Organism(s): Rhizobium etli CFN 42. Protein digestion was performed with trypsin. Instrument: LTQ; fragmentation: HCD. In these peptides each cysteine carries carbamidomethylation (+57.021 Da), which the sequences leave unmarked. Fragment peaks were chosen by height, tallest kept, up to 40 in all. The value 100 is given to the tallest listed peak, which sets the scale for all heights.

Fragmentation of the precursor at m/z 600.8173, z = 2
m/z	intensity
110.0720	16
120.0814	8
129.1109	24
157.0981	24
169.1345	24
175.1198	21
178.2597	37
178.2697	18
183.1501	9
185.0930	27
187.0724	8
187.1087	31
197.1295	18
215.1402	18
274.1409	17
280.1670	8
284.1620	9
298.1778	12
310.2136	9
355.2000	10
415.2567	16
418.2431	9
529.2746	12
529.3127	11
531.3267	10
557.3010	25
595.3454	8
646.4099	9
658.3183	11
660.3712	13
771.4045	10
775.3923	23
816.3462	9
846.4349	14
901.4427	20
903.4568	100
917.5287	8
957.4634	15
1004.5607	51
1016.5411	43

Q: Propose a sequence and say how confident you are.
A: SPLGADEIAATR, very high

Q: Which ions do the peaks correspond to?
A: {"157.0981": "a2", "175.1198": "y1", "185.0930": "b2", "187.0724": "int(AD)", "280.1670": "b3-18", "298.1778": "b3", "355.2000": "b4", "418.2431": "y4", "531.3267": "y5", "557.3010": "y11^2+", "660.3712": "y6", "775.3923": "y7", "846.4349": "y8", "903.4568": "y9", "1016.5411": "y10"}

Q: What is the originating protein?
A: Transketolase (tkt, Q2K4I5), residues 253 to 264.